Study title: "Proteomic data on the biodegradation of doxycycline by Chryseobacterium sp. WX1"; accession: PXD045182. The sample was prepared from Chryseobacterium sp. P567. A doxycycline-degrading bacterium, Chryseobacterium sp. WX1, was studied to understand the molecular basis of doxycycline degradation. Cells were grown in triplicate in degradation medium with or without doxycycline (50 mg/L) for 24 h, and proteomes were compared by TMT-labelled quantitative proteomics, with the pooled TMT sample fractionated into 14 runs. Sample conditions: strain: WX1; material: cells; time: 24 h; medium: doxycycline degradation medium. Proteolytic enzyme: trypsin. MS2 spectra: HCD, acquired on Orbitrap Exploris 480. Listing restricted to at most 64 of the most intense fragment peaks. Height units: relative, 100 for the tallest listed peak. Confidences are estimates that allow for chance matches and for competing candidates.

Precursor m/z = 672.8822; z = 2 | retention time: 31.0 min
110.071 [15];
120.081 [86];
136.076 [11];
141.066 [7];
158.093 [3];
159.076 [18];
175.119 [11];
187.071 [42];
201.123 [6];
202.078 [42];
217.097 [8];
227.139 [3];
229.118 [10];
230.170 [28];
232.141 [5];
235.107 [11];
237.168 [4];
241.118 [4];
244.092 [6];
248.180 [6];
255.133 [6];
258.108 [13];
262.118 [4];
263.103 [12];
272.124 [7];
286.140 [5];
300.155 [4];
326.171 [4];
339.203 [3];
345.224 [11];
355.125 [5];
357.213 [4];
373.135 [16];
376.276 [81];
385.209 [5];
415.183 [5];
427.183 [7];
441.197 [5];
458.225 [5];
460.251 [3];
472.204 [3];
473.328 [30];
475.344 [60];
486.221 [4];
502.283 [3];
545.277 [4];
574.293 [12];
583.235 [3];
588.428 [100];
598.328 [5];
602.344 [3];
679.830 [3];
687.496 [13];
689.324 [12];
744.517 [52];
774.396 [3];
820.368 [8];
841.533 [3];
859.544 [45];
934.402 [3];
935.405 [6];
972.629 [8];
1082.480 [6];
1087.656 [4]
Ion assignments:
| m/z | ion |
|---|---|
| 159.076 | a2 |
| 187.071 | b2 |
| 201.123 | int DL-CO |
| 229.118 | int DL |
| 230.170 | whole tag |
| 258.108 | b3 |
| 272.124 | int DGV |
| 286.140 | int LDG |
| 300.155 | int ADL |
| 355.125 | b4-H2O |
| 373.135 | b4 |
| 376.276 | y1 |
| 385.209 | int LDGV |
| 415.183 | int ADLD |
| 458.225 | a5 |
| 475.344 | y2 |
| 486.221 | b5 |
| 583.235 | b6-H2O |
| 588.428 | y3 |
| 687.496 | y4 |
| 744.517 | y5 |
| 841.533 | y6-H2O |
| 859.544 | y6 |
| 972.629 | y7 |
| 1087.656 | y8 |
Rank 1: GEADLDGVLVK(tmt) (0.99)
Mods: a TMT 6/10/11-plex tag on K11 | Monoisotopic mass: 1343.7499 Da | Precursor error: -0.1 ppm | Bond coverage: 9 of 10